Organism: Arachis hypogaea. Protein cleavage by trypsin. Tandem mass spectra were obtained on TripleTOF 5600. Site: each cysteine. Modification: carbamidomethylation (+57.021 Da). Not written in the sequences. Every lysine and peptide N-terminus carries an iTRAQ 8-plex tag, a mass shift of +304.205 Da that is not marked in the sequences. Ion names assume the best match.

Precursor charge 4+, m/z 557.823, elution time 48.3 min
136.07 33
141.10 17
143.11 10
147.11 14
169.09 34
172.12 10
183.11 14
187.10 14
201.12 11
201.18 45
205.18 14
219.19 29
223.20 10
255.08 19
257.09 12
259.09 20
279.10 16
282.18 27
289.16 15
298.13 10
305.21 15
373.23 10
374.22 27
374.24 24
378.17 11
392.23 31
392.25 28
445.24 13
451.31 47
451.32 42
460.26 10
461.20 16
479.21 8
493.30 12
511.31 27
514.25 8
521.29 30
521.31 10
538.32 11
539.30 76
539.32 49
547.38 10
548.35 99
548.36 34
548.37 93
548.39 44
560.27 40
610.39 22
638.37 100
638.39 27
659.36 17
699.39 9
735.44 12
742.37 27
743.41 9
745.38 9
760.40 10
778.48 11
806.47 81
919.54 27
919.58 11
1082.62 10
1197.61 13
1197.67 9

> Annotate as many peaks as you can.
  136.07 immonium Y
  378.17 internal-YDV
  392.25 b1
  451.32 y1
  511.31 a2
  521.29 b2-H2O
  539.32 b2
  548.37 y2
  610.39 a3
  638.39 b3
  659.36 internal-PAIYDV
  735.44 b4
  778.48 a5
  806.47 b5
  919.54 b6
  1082.62 b7
  1197.67 b8

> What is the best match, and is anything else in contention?
1) SFVPAIYDVTVAIPK [99%]

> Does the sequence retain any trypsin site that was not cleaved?
It has none.

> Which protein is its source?
1-acylglycerol-3-phosphate O-acyltransferase (Ahy_B06g080205, A0A444YHI0), residues 223 to 237; number of other genes with the same peptide: 2.